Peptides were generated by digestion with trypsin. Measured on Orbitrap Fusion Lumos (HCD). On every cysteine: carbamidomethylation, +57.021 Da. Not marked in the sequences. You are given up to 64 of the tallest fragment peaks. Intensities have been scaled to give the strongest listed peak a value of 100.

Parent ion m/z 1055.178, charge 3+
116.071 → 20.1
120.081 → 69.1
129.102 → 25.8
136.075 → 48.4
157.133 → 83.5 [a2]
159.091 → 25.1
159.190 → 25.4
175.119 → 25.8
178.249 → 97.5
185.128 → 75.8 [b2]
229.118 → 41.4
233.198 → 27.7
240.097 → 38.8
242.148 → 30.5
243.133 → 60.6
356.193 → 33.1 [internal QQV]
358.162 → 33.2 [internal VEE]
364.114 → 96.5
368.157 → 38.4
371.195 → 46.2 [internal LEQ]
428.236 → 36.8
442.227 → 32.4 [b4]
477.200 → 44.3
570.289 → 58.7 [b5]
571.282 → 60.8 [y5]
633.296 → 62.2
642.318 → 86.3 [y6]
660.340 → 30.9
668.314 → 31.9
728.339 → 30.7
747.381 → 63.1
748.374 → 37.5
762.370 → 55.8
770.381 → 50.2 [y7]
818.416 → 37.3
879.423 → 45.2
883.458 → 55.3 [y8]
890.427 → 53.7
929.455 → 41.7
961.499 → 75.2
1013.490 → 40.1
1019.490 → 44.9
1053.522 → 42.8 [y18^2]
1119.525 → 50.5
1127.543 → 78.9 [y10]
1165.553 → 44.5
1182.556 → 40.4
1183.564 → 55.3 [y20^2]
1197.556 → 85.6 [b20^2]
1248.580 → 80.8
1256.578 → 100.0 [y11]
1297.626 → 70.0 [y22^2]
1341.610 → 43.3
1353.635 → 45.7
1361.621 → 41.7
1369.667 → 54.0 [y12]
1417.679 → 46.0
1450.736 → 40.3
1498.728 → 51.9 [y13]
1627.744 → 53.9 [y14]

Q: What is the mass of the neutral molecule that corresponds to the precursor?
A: It is 3162.512 Da, since (m/z − 1.00728) × 3 gives that value.

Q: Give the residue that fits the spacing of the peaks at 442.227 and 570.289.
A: A difference of 128.062 is observed; it matches glutamine (Q), residue mass 128.059.

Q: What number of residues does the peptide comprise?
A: 27 residues long.

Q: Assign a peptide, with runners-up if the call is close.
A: ALEQQVEEMK[Label:13C(6)15N(2)]TQLEELEDELQATEDAK[Label:13C(6)15N(2)], probability 0.99

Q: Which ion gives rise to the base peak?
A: At m/z 1256.578: y11, corresponding to the last 11 residues (EDELQATEDAK), charge 1+.

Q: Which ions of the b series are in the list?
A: b2, b4, b5 and b20.

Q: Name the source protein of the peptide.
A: Myosin-9 (MYH9, P35579), residues 1529 to 1555.